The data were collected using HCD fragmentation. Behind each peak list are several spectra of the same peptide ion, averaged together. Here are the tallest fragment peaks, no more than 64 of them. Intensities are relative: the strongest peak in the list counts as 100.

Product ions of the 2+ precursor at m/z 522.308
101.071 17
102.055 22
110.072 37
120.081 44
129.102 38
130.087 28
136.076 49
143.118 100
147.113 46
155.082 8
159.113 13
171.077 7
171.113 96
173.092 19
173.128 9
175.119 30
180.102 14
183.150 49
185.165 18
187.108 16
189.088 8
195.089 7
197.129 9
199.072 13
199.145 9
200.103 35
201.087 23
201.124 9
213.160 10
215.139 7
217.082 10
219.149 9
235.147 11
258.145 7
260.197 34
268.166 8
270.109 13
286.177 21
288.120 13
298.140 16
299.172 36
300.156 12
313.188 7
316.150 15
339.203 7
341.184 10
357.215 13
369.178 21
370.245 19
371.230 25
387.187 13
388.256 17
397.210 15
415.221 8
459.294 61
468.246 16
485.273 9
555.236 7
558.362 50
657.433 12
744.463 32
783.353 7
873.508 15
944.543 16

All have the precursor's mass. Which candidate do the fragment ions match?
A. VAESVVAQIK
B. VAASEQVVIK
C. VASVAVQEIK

A - VAESVVAQIK.

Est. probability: 99%
Annotation:
  147.113 y1
  260.197 y2
  388.256 y3
  459.294 y4
  558.362 y5
  657.433 y6
  744.463 y7
  873.508 y8
  944.543 y9
  171.113 b2
  300.156 b3
  387.187 b4
  129.102 y1-H2O
  130.087 y1-NH3
  370.245 y3-H2O
  371.230 y3-NH3
  369.178 b4-H2O
  468.246 b5-H2O
  143.118 a2
  159.113 int SV-CO
  173.092 int AE-CO
  187.108 int SV
  189.088 int ES-CO
  199.072 int ES-H2O
  199.145 int VV
  200.103 int AQ
  201.087 int AE
  217.082 int ES
  268.166 int SVV-H2O
  270.109 int AES-H2O
  286.177 int SVV
  288.120 int AES
  298.140 int ESV-H2O
  299.172 int VAQ
  313.188 int AQI
  316.150 int ESV
  357.215 int SVVA
  415.221 int ESVV
  101.071 immonium Q
  102.055 immonium E